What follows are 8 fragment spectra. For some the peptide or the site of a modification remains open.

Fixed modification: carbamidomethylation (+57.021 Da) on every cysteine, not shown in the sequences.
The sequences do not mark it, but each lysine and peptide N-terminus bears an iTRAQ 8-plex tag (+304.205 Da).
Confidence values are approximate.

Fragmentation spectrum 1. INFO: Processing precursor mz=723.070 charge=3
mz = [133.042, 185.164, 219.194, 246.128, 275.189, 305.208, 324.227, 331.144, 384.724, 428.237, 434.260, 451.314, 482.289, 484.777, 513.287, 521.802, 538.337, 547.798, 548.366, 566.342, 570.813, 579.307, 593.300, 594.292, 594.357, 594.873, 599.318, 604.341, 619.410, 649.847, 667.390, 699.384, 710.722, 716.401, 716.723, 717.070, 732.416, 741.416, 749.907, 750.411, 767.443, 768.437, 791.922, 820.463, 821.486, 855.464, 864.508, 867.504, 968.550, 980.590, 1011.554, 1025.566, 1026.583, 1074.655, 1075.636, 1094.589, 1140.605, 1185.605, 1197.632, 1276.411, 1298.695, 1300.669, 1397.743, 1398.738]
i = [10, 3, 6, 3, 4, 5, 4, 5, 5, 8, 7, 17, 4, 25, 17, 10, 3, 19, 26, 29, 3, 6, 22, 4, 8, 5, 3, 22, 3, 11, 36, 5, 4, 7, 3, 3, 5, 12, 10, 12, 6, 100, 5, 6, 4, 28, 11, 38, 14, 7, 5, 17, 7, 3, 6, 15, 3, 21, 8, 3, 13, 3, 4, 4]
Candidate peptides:
#1 FAAFNIGCLVTTDK with an M+2 precursor [high, 99%]
Fragment matches: 768.437: y4 | 867.504: y5 | 667.390: y3 | 566.342: y2 | 855.464: b5 | 1185.605: b8 | 451.314: y1 | 1025.566: b7 | 968.550: b6 | 1298.695: b9 | 741.416: b4 | 133.042: immonium C(cam) | 1197.632: y8 | 594.357: b3 | 716.401: precursor-H2O+++ | 980.590: y6 | 434.260: y5++ | 331.144: int IGC | 384.724: y4++ | 1398.738: b10 isotope | 1397.743: b10 | 482.289: y6-NH3++ | 1140.605: y7 | 570.813: y7++ | 599.318: y8++ | 716.723: precursor-NH3+++

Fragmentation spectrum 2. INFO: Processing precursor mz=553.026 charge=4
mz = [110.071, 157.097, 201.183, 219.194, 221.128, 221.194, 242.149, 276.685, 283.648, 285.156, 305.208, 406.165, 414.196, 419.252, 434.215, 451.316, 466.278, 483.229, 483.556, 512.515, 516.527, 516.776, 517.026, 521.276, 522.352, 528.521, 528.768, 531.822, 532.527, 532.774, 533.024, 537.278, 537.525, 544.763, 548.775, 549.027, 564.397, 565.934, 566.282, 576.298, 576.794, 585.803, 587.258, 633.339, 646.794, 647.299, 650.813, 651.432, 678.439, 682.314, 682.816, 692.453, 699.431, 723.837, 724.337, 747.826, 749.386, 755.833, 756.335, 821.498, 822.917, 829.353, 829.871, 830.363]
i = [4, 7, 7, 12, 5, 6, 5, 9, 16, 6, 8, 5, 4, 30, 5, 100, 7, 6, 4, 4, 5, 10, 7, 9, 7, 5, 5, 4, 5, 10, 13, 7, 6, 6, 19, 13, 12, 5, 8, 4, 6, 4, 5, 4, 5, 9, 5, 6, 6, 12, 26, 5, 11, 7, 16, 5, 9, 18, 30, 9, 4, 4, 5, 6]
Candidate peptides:
#1 NMM(+31.99)DVIHDAM(+15.99)FTK [low, 50%]
#2 NM(+31.99)MDVIHDAM(+15.99)FTK [very low, 35%]
Same sequence; the site is what is uncertain.
Fragment matches, assuming the first: 451.316: y1 | 419.252: b1 | 756.335: b10++ isotope | 755.833: b10++ | 682.314: b9++ | 699.431: y3 | 276.685: y2++ | 646.794: b8++ | 110.071: immonium H

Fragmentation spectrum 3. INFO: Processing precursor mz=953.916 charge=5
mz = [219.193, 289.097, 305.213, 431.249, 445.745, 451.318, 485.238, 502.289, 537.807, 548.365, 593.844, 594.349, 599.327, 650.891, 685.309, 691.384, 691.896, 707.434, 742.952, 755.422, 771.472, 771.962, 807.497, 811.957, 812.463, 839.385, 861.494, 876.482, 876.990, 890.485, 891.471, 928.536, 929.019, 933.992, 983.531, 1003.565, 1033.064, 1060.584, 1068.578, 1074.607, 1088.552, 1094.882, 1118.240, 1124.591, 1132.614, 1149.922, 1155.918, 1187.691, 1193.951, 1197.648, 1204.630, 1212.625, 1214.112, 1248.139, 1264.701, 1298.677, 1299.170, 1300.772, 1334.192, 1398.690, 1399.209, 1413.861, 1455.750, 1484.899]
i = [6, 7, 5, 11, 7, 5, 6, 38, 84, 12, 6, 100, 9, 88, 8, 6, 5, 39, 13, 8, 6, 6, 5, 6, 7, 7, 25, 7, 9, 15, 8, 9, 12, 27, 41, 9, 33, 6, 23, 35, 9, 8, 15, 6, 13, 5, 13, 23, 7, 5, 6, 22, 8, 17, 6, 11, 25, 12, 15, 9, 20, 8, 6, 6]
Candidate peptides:
#1 ASALENIAILLAGANELEATACQAVVDELQALHAQPESPK with an M+1 precursor [medium, 80%]
#2 ASALENIAILLAGAN(+0.98)ELEATACQAVVDELQALHAQPESPK [very low, 20%]
A deamidated peptide is hard to tell from a heavier isotope of the unmodified one.
Fragment matches, assuming the first: 983.531: y15++ | 1074.607: b8 | 1033.064: y16++ | 933.992: y14++ | 861.494: y5 | 1299.170: y21++ isotope | 1068.578: y17++ | 1187.691: b9 | 1212.625: y19++ | 1248.139: y20++ | 1334.192: y22++ | 890.485: b6 | 1132.614: y18++ | 1300.772: b10 | 548.365: y2 | 1298.677: y21++ | 431.249: y5++ | 876.990: y13++ isotope | 1398.690: y23++ | 1003.565: b7 | 599.327: y8++ | 1413.861: b11 | 755.422: y11++ | 812.463: y12++ isotope | 289.097: int CQ | 876.482: y13++ | 691.384: y10++ | 1060.584: y7 | 1484.899: b12 | 811.957: y12++ | 1197.648: y8 | 305.213: intact tag | 451.318: y1

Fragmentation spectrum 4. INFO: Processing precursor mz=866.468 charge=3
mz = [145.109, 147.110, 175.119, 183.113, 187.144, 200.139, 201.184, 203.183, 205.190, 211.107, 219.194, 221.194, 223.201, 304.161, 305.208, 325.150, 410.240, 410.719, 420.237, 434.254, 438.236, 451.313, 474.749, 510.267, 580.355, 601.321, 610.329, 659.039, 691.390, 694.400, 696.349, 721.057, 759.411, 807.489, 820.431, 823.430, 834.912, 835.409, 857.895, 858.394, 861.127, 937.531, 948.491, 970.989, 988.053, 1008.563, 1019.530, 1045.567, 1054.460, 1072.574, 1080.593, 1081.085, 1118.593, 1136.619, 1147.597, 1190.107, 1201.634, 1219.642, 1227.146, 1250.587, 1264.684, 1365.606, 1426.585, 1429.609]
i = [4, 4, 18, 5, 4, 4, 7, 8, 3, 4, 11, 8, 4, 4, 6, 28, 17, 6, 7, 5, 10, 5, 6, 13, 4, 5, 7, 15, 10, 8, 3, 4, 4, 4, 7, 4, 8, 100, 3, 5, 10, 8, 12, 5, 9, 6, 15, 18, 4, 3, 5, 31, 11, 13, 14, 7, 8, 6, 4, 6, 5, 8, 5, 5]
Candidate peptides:
#1 ETGVEQAVTIQGASNLNEK with an M+1 precursor [high, 98%]
Fragment matches: 1019.530: b7 | 1136.619: y8 | 948.491: b6 | 1118.593: b8 | 691.390: b4 | 694.400: y3 | 1201.634: b9-H2O | 820.431: b5 | 1008.563: y6 | 1219.642: b9 | 434.254: b1 | 451.313: y1 | 1264.684: y9 | 807.489: y4 | 580.355: y2

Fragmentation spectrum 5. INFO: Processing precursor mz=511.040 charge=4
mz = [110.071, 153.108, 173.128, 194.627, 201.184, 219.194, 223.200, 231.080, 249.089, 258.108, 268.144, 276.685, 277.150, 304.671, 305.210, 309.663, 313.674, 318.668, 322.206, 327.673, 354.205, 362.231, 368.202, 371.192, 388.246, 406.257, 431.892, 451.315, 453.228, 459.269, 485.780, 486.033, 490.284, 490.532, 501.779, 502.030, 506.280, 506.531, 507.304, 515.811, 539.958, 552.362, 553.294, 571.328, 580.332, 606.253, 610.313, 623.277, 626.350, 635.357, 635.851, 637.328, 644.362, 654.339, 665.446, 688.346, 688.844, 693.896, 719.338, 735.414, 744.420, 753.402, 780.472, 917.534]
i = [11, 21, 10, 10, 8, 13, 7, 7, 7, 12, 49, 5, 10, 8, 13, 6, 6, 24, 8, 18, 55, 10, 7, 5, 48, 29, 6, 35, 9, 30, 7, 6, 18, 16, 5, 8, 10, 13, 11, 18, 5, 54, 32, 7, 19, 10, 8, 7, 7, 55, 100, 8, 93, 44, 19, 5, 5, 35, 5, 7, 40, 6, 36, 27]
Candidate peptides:
#1 TM(+15.99)TVQEIHDITK with an M+1 precursor [high, 99%]
Fragment matches: 635.851: y8-NH3++ | 644.362: y8++ | 635.357: y8-H2O++ | 552.362: y2 | 654.339: b3 | 744.420: y10++ | 780.472: y4 | 693.896: y9++ | 451.315: y1 | 553.294: b2 | 459.269: y5++ | 406.257: b1 | 917.534: y5 | 665.446: y3 | 580.332: y7++ | 515.811: y6++ | 305.210: intact tag | 506.531: precursor-NH3++++ | 258.108: int QE | 110.071: immonium H | 506.280: precursor-H2O++++ | 571.328: y7-H2O++ | 626.350: a3 | 231.080: int M(+15.99)T-H2O | 249.089: int M(+15.99)T | 735.414: y10-H2O++ | 753.402: b4 | 371.192: int QEI | 276.685: y2++ | 688.844: b9++ isotope | 688.346: b9++

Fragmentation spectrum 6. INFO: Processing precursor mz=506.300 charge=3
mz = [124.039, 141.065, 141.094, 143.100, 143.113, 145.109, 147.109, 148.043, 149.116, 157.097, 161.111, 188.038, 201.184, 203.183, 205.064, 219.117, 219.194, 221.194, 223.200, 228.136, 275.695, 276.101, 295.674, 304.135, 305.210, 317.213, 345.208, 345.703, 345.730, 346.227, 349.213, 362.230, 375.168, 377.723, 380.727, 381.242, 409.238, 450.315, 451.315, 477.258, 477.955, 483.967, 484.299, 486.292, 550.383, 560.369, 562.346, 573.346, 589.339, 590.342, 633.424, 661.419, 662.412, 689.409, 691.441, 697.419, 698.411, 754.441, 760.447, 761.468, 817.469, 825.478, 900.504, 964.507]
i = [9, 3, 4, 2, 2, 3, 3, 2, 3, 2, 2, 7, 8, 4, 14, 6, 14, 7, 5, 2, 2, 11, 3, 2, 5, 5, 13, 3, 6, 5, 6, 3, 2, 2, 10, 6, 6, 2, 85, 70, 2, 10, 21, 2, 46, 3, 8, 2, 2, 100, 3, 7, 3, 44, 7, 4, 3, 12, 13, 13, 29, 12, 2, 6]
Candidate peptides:
#1 GDLVAGM(+15.99)VK with an M+3 precursor [high, 99%]
Fragment matches: 590.342: b3 | 451.315: y1 | 477.258: b2 | 550.383: y2 | 689.409: b4 | 817.469: b6 | 484.299: precursor-CH4SO+++ isotope | 205.064: int GM(+15.99) | 760.447: b5 | 754.441: y4 | 825.478: y5 | 276.101: int AGM(+15.99) | 483.967: precursor-CH4SO+++ | 562.346: a3 | 661.419: a4 | 349.213: y3++ | 964.507: b7 | 305.210: intact tag | 317.213: y3-CH4SO++ | 697.419: y3 | 633.424: y3-CH4SO | 362.230: b1 | 377.723: y4++ | 900.504: b7-CH4SO | 375.168: int VAGM(+15.99) | 275.695: y2++

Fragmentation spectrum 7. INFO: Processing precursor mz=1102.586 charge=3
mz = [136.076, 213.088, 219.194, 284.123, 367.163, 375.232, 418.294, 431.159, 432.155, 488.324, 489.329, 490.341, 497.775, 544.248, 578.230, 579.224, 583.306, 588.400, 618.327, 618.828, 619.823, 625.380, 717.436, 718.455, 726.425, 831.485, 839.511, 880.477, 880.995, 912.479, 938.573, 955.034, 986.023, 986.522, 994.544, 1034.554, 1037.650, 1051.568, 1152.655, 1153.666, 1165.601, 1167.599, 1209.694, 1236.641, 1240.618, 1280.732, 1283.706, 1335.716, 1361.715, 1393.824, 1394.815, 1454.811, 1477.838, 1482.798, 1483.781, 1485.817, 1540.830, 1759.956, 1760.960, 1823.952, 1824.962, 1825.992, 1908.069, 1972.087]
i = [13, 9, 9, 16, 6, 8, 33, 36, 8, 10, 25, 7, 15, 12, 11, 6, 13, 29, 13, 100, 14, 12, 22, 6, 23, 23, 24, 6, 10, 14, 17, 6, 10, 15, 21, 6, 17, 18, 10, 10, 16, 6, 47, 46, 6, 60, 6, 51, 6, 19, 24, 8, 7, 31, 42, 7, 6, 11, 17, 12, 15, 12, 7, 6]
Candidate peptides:
#1 IAVENYGNAVFPN(+0.98)AM(+15.99)IAGDVVITHLLSR [fairly high, 90%]
Fragment matches: 1280.732: y12 | 1335.716: b10 | 1209.694: y11 | 1236.641: b9 | 431.159: int PN(+0.98)AM(+15.99) | 418.294: b1 | 1482.798: b11 | 588.400: b3 | 489.329: b2 | 839.511: y7 | 831.485: b5 | 726.425: y6 | 717.436: b4 | 994.544: b6 | 1393.824: y13 | 1051.568: b7 | 1037.650: y9 | 1760.960: y17-CH4SO isotope | 938.573: y8 | 284.123: int PN(+0.98)A | 1165.601: b8 | 986.522: y18++ isotope | 1824.962: y17 isotope | 912.479: y17++ | 136.076: immonium Y | 1823.952: y17 | 625.380: y5 | 1759.956: y17-CH4SO | 986.023: y18++ | 1153.666: y10 isotope | 488.324: y4 | 1152.655: y10 | 213.088: int PN(+0.98) | 375.232: y3 | 1540.830: y14 | 1034.554: b7-NH3

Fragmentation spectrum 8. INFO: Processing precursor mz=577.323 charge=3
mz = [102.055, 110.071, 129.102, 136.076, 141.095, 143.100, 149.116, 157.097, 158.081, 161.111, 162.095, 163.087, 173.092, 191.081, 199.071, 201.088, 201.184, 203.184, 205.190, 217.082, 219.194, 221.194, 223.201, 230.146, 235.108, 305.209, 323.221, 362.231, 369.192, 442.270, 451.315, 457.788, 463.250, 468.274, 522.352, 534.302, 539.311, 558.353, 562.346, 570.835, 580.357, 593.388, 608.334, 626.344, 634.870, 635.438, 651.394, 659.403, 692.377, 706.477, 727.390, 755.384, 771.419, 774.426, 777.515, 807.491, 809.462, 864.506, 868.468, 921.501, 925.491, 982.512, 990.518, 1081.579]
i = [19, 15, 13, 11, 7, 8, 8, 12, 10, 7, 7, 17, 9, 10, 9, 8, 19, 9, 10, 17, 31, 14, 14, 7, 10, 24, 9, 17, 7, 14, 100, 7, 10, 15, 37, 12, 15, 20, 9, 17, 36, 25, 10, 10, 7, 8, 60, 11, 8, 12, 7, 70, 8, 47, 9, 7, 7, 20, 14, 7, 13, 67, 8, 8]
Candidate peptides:
#1 GPVTN(+0.98)FSEAAK [high, 99%]
Fragment matches: 451.315: y1 | 774.426: b5 | 522.352: y2 | 593.388: y3 | 305.209: intact tag | 558.353: b3 | 102.055: immonium E | 362.231: b1 | 659.403: b4 | 990.518: b7-H2O | 921.501: b6 | 809.462: y5

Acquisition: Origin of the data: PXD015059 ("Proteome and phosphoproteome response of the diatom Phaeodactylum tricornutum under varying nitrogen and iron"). Organism(s): Phaeodactylum tricornutum. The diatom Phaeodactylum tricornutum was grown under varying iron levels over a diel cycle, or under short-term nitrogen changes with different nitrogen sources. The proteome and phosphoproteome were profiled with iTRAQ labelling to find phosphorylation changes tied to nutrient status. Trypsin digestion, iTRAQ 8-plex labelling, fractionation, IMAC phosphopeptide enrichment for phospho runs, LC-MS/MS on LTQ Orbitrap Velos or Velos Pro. Protease used: trypsin. Instrument of acquisition: LTQ Orbitrap Velos.